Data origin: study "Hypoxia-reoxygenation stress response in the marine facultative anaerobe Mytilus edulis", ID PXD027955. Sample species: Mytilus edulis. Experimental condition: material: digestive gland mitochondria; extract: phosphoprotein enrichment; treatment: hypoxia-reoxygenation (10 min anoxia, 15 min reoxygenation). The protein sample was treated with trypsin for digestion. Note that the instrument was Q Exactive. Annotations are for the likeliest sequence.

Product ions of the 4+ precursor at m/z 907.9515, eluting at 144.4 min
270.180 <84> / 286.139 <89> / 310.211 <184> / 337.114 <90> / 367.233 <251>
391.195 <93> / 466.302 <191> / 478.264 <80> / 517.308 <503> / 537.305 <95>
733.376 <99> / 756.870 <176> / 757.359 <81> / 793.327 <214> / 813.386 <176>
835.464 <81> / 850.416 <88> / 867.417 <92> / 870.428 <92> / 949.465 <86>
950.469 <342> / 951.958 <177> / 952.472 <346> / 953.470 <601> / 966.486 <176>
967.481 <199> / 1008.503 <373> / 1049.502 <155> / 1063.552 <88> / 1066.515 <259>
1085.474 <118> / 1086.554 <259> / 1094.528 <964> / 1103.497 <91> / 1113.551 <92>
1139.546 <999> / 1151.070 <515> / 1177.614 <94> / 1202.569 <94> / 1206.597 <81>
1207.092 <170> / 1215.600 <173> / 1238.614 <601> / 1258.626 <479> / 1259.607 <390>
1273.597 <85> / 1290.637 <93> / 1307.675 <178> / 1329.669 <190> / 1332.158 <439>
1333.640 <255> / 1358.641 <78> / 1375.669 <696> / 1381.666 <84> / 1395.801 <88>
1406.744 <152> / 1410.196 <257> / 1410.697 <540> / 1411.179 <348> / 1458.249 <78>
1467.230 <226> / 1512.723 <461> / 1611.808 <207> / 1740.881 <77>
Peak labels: 1139.546 -> y9, 1094.528 -> y18²⁺, 1375.669 -> y11, 1238.614 -> y10, 953.470 -> y8, 1410.697 -> y24²⁺ isotope, 1151.070 -> y19²⁺, 517.308 -> y4, 1258.626 -> y21²⁺, 1512.723 -> y12, 1332.158 -> y22²⁺, 1008.503 -> y16²⁺, 1086.554 -> y28³⁺, 1410.196 -> y24²⁺, 367.233 -> internal-PVLG, 1611.808 -> y13, 967.481 -> b10 isotope, 466.302 -> internal-PVLGV, 1329.669 -> b24-H2O²⁺, 310.211 -> internal-PVL, 951.958 -> y15²⁺, 966.486 -> b10, 756.870 -> y12²⁺, 1207.092 -> y20-NH3²⁺ isotope, 733.376 -> y6, 391.195 -> internal-YQV, 1113.551 -> b11, 870.428 -> y14²⁺, 867.417 -> b9, 286.139 -> internal-IGD, 949.465 -> b10-NH3, 1381.666 -> y23²⁺, 270.180 -> internal-VLG, 1206.597 -> y20-NH3²⁺, 1358.641 -> y11-NH3
Candidate sequences:
- GQGEEPVLGVFSQIGDLYQVHHVWGYTDLQTR (confidence 99%)
Modified residues: none; Molecular formula: C164H242N44O50; Calculated mass: 3627.7746 Da; Backbone bonds with an ion: 18 of 31; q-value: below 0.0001; Organism: Mytilus edulis; Observed mass: 3627.777 Da; Stretches of unproven order: G1-E4, E5-L8, S12-Q13, G15-D16, G25-Y26, T27-D28, L29-R32